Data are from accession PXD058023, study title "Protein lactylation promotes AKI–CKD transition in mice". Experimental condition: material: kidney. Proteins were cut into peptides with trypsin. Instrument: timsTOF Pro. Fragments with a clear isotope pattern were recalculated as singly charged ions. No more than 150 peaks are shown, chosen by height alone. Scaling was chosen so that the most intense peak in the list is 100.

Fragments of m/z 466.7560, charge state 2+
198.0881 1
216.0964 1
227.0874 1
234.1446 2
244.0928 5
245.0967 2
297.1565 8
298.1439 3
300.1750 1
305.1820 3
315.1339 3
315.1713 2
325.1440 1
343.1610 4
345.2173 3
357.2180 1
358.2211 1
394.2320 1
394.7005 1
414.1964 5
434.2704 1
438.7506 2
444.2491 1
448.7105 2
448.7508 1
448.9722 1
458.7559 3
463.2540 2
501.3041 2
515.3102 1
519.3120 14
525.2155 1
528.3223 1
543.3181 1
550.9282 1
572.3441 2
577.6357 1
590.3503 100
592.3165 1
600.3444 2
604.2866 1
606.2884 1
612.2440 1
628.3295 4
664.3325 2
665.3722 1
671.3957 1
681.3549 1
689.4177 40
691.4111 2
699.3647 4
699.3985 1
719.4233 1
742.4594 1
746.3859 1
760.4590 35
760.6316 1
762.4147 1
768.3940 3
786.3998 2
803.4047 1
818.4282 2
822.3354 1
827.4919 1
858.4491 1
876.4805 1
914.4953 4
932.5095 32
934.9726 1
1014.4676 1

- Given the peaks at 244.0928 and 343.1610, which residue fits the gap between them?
  The distance between the peaks is 99.0682, which fits the residue mass of valine (V), 99.0684.

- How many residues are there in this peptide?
  The peptide is 9 residues long.

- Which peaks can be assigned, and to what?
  [(234.14, "y2 +SK"), (305.18, "y3 +A"), (519.31, "y4 +K(+86.04)"), (590.35, "y5 +A"), (689.42, "y6 +V"), (345.22, "y6 2+"), (760.46, "y7 +A"), (244.09, "b3 +GDA"), (343.16, "b4 +V"), (414.20, "b5 +A"), (628.33, "b6 +K(+86.04)"), (699.36, "b7 +A"), (786.40, "b8 +S"), (501.30, "y4-H2O"), (572.34, "y5-H2O"), (858.45, "y8-NH3"), (681.35, "b7-H2O"), (768.39, "b8-H2O"), (216.10, "a3"), (932.51, "precursor"), (245.10, "b3 13C")]

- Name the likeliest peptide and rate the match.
  - GDAVAK(+86.04)ASK (probable)